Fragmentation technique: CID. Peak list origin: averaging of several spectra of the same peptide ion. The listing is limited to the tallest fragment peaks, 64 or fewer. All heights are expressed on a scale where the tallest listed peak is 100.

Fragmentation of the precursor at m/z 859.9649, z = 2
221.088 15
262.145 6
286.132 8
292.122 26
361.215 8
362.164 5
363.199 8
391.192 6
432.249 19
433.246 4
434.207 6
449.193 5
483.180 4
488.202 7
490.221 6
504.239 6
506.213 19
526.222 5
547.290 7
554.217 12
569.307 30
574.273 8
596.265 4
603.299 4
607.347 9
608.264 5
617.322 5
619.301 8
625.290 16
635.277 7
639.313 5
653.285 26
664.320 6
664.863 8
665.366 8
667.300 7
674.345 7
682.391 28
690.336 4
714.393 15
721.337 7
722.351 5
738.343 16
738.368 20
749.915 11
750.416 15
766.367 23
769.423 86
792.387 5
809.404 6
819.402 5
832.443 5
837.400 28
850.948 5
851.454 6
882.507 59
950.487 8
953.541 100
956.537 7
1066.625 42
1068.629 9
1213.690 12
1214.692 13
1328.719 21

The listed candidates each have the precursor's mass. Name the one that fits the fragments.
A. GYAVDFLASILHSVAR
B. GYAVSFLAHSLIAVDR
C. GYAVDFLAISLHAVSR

Option: C; peptide: GYAVDFLAISLHAVSR. The b and y ions that match come to 19 for A, 10 for B and 23 for C.

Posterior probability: 99%
Peak labels:
221.09  b2
262.15  y2
286.13  internal AVD
292.12  b3
361.22  y3
362.16  internal VDF
363.20  a4
391.19  b4
432.25  y4
433.25  y8-NH3²⁺
449.19  internal YAVD
488.20  b5-H2O
506.21  b5
569.31  y5
607.35  y11²⁺
625.29  a6
635.28  b6-H2O
653.29  b6
664.86  y12²⁺
665.37  y6-NH3
682.39  y6
714.39  y13²⁺
738.37  a7
749.92  y14²⁺
750.42  y14²⁺ isotope
766.37  b7
769.42  y7
809.40  a8
819.40  b8-H2O
837.40  b8
850.95  p-H2O²⁺
851.45  p-NH3²⁺
882.51  y8
950.49  b9
953.54  y9
1066.63  y10
1213.69  y11
1214.69  y11 isotope
1328.72  y12